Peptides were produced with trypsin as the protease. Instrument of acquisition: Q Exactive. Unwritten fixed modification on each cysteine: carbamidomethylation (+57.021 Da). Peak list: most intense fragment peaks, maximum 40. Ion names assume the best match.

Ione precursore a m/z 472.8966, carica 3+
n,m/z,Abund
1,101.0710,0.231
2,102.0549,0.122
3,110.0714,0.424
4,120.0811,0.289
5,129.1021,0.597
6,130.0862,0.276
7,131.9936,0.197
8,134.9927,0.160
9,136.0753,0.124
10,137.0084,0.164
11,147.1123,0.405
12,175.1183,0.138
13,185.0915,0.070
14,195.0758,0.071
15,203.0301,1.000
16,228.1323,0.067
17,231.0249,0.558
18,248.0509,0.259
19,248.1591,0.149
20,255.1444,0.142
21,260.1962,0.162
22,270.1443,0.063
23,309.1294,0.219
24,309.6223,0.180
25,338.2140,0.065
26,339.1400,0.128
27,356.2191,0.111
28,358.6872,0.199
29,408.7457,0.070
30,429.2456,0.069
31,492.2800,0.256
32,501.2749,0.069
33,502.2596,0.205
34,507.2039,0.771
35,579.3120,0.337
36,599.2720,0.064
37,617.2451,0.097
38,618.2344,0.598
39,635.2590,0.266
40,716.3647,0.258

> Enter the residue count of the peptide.
Its length is 13 residues.

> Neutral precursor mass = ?
By the relation M = (m/z − 1.00728) × 3, M is 1415.668 Da.

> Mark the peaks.
110.0714 immonium H, 120.0811 immonium F, 129.1021 y1-18, 130.0862 y1-17, 147.1123 y1, 195.0758 b2-17, 248.1591 y2, 358.6872 y6(2+), 492.2800 y4, 502.2596 y9(2+), 579.3120 y5, 716.3647 y6

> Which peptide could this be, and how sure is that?
NPSDSTVHSPFTK
Posterior probability: 0.99
Not ruled out: nothing close

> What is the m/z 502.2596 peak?
m/z 502.2596 = y9(2+); the last 9 residues (STVHSPFTK), charge 2+.